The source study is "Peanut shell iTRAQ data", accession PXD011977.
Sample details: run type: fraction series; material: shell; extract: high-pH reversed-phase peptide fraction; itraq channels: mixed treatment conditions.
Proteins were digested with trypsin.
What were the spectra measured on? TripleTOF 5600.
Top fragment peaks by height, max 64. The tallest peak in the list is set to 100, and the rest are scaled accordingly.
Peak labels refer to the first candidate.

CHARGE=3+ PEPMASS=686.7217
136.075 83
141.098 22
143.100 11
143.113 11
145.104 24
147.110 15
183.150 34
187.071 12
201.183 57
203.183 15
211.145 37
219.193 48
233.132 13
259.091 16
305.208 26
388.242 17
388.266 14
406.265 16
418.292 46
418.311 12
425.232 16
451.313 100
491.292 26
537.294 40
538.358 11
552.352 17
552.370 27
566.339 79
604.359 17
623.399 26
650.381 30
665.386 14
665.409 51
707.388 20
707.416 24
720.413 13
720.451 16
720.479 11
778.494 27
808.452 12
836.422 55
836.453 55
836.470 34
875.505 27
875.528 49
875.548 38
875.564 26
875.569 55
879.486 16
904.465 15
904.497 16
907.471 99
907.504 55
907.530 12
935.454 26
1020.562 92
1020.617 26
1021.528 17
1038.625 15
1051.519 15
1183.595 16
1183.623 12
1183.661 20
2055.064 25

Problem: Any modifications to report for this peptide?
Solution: Yes. Mods: an iTRAQ 8-plex tag on the N-terminus and an iTRAQ 8-plex tag on K13.

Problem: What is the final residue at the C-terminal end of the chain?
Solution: The residue is lysine (K).

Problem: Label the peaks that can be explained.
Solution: y1 451.313; y2 566.339; y3 665.409; y4 778.494; y5 875.548; y6 1038.625; b1 406.265; b2 537.294; b3 650.381; b4 707.416; b5 836.453; b6 907.471; b7 1020.562; b8 1183.623; y6-H2O 1020.617; a5 808.452; a6 879.486; internal PL-CO 183.150; internal GE 187.071; internal PL 211.145; imm Y 136.075; tag ion 305.208

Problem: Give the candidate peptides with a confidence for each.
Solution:
- (itraq8)-TMLGEALYPLVDK(itraq8) (99%)

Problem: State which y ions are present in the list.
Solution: y1, y2, y3, y4, y5 and y6.